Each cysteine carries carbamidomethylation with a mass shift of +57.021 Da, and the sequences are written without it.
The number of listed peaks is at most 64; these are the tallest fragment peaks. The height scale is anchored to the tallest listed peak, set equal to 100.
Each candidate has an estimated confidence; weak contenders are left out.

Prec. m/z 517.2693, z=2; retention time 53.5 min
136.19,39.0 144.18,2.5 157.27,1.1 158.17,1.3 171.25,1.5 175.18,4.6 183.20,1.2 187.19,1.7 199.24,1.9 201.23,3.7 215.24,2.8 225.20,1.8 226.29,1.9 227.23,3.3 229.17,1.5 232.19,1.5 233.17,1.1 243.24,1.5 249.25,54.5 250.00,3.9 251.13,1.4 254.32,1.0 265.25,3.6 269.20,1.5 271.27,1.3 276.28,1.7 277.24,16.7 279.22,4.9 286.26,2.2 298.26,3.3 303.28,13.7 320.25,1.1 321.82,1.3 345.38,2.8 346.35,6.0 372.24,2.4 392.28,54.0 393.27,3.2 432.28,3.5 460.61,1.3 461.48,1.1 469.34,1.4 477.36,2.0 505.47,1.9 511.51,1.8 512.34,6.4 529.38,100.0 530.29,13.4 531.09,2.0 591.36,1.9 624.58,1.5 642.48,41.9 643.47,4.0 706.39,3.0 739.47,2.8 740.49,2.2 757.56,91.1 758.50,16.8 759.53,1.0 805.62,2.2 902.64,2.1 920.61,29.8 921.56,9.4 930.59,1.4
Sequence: IYDLPEAGR
Reliability: 99%
Modified residues: none
Formula: C46H72N12O15
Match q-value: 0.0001
Protein match: DNA gyrase subunit A (gyrA, Q9RT53)
Residues: 567-575
Species: Deinococcus radiodurans
Measured neutral mass: 1032.524 Da
Residues the ladder does not order: A7-G8
Marked peaks:
175.18: y1
303.28: y3
432.28: y4
529.38: y5
265.25: y5++
642.48: y6
757.56: y7
920.61: y8
277.24: b2
392.28: b3
215.24: y2-NH3
286.26: y3-NH3
512.34: y5-NH3
739.47: y7-H2O
902.64: y8-H2O
249.25: a2
477.36: a4
136.19: imm(Y)
393.27: b3 M+1
530.29: y5 M+1
643.47: y6 M+1
758.50: y7 M+1
921.56: y8 M+1

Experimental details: Sample organism: Deinococcus radiodurans R1 = ATCC 13939 = DSM 20539. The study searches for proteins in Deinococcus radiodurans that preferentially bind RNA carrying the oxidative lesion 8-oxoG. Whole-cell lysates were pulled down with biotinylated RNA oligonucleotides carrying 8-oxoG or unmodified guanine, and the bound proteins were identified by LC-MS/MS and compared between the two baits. Experimental condition: strain: R1 (ATCC 13939); material: whole-cell lysate; genotype: wild type; treatment: 8-oxoG-modified RNA bait; medium: TGY; time: harvested at OD600 0.8; extract: RNA affinity pull-down eluate. Proteins were cut into peptides with trypsin. Fragmentation method: HCD. The fragment scans are low resolution (about ±0.5 m/z).